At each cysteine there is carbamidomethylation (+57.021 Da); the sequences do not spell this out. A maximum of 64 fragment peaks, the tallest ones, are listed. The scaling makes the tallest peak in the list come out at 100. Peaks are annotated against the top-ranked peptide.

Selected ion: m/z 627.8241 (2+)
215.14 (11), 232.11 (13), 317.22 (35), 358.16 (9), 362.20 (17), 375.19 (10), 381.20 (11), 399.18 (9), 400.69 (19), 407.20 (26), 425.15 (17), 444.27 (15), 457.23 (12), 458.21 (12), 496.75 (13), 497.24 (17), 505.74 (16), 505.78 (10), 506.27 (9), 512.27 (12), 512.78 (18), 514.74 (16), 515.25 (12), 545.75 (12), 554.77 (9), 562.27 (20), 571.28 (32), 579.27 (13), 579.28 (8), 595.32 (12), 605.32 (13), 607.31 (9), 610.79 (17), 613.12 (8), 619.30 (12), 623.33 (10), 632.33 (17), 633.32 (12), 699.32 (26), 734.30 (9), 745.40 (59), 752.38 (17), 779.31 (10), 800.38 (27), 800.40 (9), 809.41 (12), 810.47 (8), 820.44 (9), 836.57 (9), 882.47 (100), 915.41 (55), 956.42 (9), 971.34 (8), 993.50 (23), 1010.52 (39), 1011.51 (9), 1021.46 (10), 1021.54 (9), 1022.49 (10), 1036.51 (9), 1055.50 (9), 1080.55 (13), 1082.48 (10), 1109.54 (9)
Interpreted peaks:
- y3, 317.22
- y6, 632.33
- y7, 745.40
- y8, 882.47
- y9, 1010.52
- y10^2+, 571.28
- b5, 623.33
- b6, 752.38
- b7, 809.41
- b10^2+, 554.77
- y9-17, 993.50
- y9-18^2+, 496.75
- y9-17^2+, 497.24
- y10-18^2+, 562.27
- b5-18, 605.32
- precursor-17^2+, 619.30
Candidate: IMQHLEGEGLK
Probability correct: 99%
Other candidates: nothing close
Elemental formula: C54H91N15O17S | Calculated mass: 1253.6438 Da | Error: -8.1 ppm | Explained intensity: 40% | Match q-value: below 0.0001 | From protein: Mitochondrial ribosome-associated GTPase 1 (MTG1, Q9BT17) | Residues: 96-106 | Neutral mass: 1253.634 Da | Stretches of unproven order: G9-L10

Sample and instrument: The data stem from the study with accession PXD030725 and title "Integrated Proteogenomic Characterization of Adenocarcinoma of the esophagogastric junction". This one is from Homo sapiens. Recorded for this sample: material: esophagogastric junction tissue. Digestion: trypsin. Spectra from autoflex.